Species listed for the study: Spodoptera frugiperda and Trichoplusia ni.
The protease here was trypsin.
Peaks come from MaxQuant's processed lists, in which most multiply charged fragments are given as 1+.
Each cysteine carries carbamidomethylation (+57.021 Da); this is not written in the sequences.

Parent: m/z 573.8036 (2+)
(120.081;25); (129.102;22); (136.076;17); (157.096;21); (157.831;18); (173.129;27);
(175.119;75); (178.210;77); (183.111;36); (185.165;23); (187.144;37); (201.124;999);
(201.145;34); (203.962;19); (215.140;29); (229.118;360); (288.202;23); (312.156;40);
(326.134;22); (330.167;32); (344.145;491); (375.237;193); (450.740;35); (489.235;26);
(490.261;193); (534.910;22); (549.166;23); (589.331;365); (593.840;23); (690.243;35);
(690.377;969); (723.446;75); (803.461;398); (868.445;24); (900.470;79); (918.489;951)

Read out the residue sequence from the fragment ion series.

The precursor's neutral mass is 1145.593 Da, given m/z 573.8036 and charge 2+.

y series | from C-terminus | start H2O + H+ (19.018):
y1 175.119: +156.101 = R
y2 288.202: +113.083 = L/I
y3 375.237: +87.035 = S
y4 490.261: +115.024 = D
y5 589.331: +99.070 = V
y6 690.377: +101.046 = T
y7 803.461: +113.084 = L/I
y8 918.489: +115.028 = D
How far from the last y ion to MH+? 228.11 = a gap that could be D + L/I, or E + V, or M + P

From the N-terminus, the b series, with one proton (1.007) as its origin:
b2 229.118: +228.111 = a gap that could be D + L/I, or E + V, or M + P
b3 344.145: +115.027 = D

Result: <gap 228.111>DLTVDSLR, incomplete where a mass is shown. I and L are not distinguished.

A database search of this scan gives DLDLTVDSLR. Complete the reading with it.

The gap of 228.111 is DL, calculated 228.111.
The peptide's calculated mass is 1145.593 Da.

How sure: firm, 99%
Fragment matches:
  175.12 y1
  288.20 y2
  375.24 y3
  490.26 y4
  589.33 y5
  690.38 y6
  803.46 y7
  918.49 y8
  229.12 b2
  344.15 b3
  450.74 y8-H2O++
  326.13 b3-H2O
  201.12 a2
  187.14 internal LT-CO
  215.14 internal LT
  312.16 internal DLT-H2O
  330.17 internal DLT